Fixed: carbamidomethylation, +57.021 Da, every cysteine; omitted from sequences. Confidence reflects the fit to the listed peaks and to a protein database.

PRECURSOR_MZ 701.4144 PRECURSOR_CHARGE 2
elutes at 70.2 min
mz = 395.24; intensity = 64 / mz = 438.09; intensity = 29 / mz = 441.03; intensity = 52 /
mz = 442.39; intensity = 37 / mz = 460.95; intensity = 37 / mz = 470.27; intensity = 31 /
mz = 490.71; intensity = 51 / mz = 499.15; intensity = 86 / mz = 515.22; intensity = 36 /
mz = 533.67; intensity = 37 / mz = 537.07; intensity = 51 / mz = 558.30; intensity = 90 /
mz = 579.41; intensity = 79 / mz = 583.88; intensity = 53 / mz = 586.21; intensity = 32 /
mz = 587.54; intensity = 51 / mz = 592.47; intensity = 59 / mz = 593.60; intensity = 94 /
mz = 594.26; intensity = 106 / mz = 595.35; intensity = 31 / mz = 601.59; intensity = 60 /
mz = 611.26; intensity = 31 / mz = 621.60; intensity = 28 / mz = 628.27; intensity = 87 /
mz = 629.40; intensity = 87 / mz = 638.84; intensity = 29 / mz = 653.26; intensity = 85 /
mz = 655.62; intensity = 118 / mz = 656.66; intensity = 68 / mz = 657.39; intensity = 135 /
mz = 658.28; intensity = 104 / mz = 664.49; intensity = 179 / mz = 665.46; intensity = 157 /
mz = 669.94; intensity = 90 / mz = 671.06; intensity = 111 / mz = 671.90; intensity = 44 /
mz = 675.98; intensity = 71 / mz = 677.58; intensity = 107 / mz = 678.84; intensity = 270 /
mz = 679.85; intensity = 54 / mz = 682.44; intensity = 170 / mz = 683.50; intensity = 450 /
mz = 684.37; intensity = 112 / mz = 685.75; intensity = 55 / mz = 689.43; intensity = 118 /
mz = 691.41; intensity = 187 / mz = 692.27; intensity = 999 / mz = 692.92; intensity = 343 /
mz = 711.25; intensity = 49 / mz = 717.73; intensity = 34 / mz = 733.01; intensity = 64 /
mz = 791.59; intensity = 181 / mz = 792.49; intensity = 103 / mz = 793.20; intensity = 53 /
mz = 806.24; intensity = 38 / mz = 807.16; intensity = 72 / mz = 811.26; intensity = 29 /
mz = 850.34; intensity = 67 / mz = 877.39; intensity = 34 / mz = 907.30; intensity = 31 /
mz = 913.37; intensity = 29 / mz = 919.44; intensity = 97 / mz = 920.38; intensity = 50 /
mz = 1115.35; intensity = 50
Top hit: QASPNIVIALAGNK[Label:13C(6)] [0.60]; alternatively another sequence or form [0.40]
Observed mass: 1400.814 Da
Marked peaks: {"791.59": "y8", "682.44": "a7", "594.26": "b6-NH3", "792.49": "y8 isotope", "579.41": "y6", "395.24": "y4", "470.27": "a5", "595.35": "b6-NH3 isotope", "611.26": "b6"}

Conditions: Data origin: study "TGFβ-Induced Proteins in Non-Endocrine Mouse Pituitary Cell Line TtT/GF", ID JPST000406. Sampled organism(s): Mus musculus. TtT/GF cells SILAC-labelled (light Arg/Lys vs 13C6 Arg/Lys); vehicle (light) mixed with TGFβ or SB431542 (heavy) samples; proteins fractionated into about 24 fractions; LC-MS/MS on LTQ Orbitrap. Sample details: strain: TtT/GF; material: cultured cells; silac mix: vehicle (light) and SB431542 TGFβ receptor I inhibitor (heavy); fraction: fraction 20. Peptides were produced with trypsin as the protease. Mass spectrometer: LTQ Orbitrap. MS2 resolution: low (0.5 m/z tolerance).